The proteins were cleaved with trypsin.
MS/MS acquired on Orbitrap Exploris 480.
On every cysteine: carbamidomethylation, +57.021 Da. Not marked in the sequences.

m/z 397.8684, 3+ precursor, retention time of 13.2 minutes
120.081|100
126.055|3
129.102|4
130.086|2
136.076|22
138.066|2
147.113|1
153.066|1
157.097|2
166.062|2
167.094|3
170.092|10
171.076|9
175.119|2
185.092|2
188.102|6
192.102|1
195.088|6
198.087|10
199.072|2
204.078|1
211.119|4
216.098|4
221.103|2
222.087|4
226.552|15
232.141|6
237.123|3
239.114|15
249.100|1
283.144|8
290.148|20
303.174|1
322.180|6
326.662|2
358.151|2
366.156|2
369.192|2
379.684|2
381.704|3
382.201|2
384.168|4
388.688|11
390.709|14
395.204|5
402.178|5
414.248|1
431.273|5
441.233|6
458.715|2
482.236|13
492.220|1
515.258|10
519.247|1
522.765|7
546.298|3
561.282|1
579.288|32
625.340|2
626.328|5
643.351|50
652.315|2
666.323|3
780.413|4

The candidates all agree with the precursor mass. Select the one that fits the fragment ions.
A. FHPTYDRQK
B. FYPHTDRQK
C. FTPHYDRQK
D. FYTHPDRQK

D fits best. b and y ions matched: 4 for A, 5 for B, 4 for C and 9 for D.

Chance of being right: 0.99
Peak assignments: imm F (120.08) | y1-H2O+ (129.10) | y1-NH3+ (130.09) | imm Y (136.08) | y1+ (147.11) | int. TH-CO (211.12) | int. TH-H2O (221.10) | int. TH (239.11) | a2+ (283.14) | y5++ (322.18) | y6-H2O++ (381.70) | int. YTH-H2O (384.17) | y6++ (390.71) | int. YTH (402.18) | y3-NH3+ (414.25) | y3+ (431.27) | y7++ (441.23) | y8++ (522.77) | y4+ (546.30) | y5-H2O+ (625.34) | y5-NH3+ (626.33) | y5+ (643.35) | y6+ (780.41)